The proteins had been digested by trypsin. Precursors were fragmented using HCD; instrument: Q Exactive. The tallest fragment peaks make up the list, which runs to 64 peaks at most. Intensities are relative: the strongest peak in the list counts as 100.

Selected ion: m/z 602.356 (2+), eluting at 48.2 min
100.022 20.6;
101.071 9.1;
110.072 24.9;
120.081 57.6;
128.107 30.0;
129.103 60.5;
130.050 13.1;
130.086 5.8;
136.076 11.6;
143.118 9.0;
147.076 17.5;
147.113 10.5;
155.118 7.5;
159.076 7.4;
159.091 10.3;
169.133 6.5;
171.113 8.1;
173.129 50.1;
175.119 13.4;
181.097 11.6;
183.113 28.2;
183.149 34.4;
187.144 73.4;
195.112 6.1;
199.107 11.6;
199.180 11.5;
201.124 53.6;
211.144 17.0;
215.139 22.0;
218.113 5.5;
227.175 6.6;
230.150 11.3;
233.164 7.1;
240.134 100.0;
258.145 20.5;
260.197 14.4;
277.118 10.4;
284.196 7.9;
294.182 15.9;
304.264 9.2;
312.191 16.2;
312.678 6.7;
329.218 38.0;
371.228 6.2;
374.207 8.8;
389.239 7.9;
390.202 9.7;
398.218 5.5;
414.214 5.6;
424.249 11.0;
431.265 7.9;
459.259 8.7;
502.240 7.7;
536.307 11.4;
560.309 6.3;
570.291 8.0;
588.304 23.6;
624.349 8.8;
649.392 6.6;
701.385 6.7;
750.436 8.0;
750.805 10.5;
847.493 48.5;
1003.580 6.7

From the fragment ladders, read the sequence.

The neutral mass of the precursor (m/z 602.356, 2+) is 1202.697 Da.

y ladder, starting at 19.018 for water plus a proton, read from the C-terminus:
y1 147.113: +128.095 = K
y2 260.197: +113.084 = L/I
y3 389.239: +129.042 = E
y4 536.307: +147.068 = F
y5 649.392: +113.085 = L/I
y6 750.436: +101.044 = T
y7 847.493: +97.057 = P
y? 1003.580: +156.087 = possibly R, or G + V
Gap from the last y ion to MH+: 200.12 = possibly L/I + S, or T + V

From a start of one proton (1.007), the b ions read from the N-terminal end:
b2 201.124: +200.117 = possibly L/I + S, or T + V
b3 258.145: +57.021 = G

From b 258.145, y 847.493 and the neutral mass: 99.07 = V

These steps get as far as [200.117]GVPTLFELK, leaving the gaps open. Mass does not tell L from I, so L stands for either.

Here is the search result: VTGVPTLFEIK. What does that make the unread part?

- VT: calculated 200.116, observed 200.117
The whole peptide comes to 1202.691 Da, against 1202.697 measured.

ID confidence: highly likely
Ions assigned: 120.081 (imm F) | 129.103 (y1-18) | 130.086 (y1-17) | 147.113 (y1) | 159.076 (internal TG) | 171.113 (internal PT-28) | 173.129 (a2) | 181.097 (internal PT-18) | 183.113 (b2-18) | 187.144 (internal TL-28) | 199.107 (internal PT) | 201.124 (b2) | 215.139 (internal TL) | 230.150 (a3) | 240.134 (b3-18) | 258.145 (b3) | 260.197 (y2) | 277.118 (internal FE) | 294.182 (internal PTL-18) | 312.191 (internal PTL) | 371.228 (y3-18) | 389.239 (y3) | 390.202 (internal LFE) | 424.249 (y7(2+)) | 459.259 (internal PTLF) | 536.307 (y4) | 588.304 (internal PTLFE) | 649.392 (y5) | 701.385 (internal PTLFEI) | 750.436 (y6) | 847.493 (y7) | 1003.580 (y9)